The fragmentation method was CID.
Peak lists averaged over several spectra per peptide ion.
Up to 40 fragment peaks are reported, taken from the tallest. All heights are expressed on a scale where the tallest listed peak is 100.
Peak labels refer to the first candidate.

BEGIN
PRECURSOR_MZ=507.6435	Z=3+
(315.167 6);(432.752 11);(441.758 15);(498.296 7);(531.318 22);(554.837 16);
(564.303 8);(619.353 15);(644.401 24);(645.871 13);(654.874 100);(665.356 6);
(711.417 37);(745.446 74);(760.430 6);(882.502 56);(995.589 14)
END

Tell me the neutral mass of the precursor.
1519.909 Da, obtained as 3 × (m/z − 1.00728).

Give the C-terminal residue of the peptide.
Arginine, R.

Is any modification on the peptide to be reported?
No, none to report.

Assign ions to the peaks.
531.318 [y5]; 644.401 [y6 +I]; 745.446 [y7 +T]; 882.502 [y8 +H]; 441.758 [y8(2+)]; 995.589 [y9 +L]; 498.296 [y9(2+)]; 554.837 [y10(2+) +I]; 619.353 [y11(2+) +E]; 654.874 [y12(2+) +A]; 711.417 [y13(2+) +I]; 432.752 [y8-H2O(2+)]; 645.871 [y12-H2O(2+)]

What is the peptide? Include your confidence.
1. VIAEILHTIGSVLR	very high, 99%

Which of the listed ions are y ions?
y5, y6, y7, y8, y9, y10, y11, y12 and y13.

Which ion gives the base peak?
The annotation at m/z 654.874 is y12(2+), which stands for the last 12 residues (AEILHTIGSVLR), charge 2+.

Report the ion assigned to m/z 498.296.
m/z 498.296 corresponds to y9(2+), i.e. the last 9 residues (LHTIGSVLR), charge 2+.